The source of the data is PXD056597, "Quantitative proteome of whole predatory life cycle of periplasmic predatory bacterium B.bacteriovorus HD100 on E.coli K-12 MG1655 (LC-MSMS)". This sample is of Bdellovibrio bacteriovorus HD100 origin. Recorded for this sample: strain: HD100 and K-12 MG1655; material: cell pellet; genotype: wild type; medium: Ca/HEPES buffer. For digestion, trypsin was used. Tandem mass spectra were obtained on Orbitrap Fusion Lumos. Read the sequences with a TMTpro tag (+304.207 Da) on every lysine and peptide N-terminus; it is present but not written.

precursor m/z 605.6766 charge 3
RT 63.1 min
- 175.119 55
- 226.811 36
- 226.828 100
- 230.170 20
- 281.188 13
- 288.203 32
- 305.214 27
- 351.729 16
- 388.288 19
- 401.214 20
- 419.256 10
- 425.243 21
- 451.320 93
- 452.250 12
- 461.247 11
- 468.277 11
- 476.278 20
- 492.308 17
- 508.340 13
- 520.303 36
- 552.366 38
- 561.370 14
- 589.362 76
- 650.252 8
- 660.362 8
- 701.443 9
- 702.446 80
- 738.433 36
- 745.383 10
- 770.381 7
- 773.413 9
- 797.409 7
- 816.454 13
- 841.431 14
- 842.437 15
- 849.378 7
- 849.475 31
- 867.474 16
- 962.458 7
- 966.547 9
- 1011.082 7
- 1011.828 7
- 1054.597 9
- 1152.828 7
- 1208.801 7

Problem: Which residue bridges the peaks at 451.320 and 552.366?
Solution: The spacing of 101.046 matches threonine (T), whose residue mass is 101.048.

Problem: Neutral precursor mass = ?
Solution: It comes to 1814.008 Da, via (m/z − 1.00728) × 3.

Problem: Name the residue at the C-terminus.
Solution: That is lysine (K).

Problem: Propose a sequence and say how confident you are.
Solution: NGLLM[Oxidation]VEGETK
How sure: 0.99

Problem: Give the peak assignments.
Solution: whole tag (305.21) | b1 (419.26) | y1 (451.32) | b2 (476.28) | y2 (552.37) | a3 (561.37) | b3 (589.36) | b4 (702.45) | y4 (738.43) | b5 (849.48) | y5 (867.47) | y6 (966.55)

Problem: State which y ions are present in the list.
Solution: y1, y2, y4, y5 and y6.

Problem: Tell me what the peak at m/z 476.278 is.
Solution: m/z: 476.278 | Ion: b2 | Description: the first 2 residues (NG), charge 1+

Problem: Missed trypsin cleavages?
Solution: No.